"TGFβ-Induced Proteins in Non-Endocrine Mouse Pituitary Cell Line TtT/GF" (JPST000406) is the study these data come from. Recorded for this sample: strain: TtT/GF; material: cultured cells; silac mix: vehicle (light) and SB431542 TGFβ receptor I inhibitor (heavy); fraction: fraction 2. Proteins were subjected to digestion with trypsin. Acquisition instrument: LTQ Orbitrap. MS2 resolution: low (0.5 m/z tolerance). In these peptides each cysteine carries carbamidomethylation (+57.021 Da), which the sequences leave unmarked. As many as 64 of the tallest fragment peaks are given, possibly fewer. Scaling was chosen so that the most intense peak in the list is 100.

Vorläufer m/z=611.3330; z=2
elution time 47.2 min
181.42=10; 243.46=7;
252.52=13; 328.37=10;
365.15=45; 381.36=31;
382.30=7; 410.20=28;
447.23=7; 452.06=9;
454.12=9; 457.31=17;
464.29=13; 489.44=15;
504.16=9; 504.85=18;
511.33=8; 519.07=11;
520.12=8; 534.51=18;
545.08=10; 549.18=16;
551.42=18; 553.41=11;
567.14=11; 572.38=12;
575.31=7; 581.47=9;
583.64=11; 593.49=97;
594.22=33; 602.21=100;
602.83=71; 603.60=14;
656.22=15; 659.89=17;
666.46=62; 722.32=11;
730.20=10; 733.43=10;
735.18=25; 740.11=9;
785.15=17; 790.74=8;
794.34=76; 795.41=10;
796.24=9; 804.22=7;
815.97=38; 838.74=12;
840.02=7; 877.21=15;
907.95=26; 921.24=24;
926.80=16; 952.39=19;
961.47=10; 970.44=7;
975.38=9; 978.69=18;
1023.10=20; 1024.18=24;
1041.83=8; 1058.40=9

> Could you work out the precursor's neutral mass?
In daltons, 1220.651, from (m/z − 1.00728) × 2.

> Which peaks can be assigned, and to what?
precursor-H2O++ 602.21, y7+ 794.34, y6+ 666.46, y3+ 365.15, b4-H2O+ 410.20, b9-H2O+ 952.39, y9+ 978.69, y5+ 551.42, y4+ 464.29, y7+ isotope 795.41, y1+ 181.42, y4-NH3+ 447.23, b9+ 970.44

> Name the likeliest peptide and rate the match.
ENALQDSVLAR[Label:13C(6)]
Confidence: 0.99

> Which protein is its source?
Utrophin (Utrn, E9Q6R7), residues 2474 to 2484.

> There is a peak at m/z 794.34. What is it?
m/z 794.34 is y7+: the last 7 residues (QDSVLAR), charge 1+.

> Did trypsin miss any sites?
None.

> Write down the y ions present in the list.
y1, y3, y4, y5, y6, y7 and y9.